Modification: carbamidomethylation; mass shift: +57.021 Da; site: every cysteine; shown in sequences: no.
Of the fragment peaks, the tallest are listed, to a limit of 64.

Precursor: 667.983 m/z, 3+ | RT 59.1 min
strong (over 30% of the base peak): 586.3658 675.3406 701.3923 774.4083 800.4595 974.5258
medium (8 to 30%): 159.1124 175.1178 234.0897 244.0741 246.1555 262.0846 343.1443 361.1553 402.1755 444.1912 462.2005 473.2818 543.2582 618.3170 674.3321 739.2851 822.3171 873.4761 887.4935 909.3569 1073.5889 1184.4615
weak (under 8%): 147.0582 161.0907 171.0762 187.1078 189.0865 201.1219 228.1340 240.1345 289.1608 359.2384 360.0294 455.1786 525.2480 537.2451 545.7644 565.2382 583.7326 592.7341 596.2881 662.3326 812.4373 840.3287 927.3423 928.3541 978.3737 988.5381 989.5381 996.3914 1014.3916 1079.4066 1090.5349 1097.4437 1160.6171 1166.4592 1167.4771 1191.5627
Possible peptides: no confident match
Measured neutral mass: 2000.927 Da

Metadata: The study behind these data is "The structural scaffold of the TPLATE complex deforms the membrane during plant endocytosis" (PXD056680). Organism: Arabidopsis thaliana. The enzyme used for digestion was trypsin.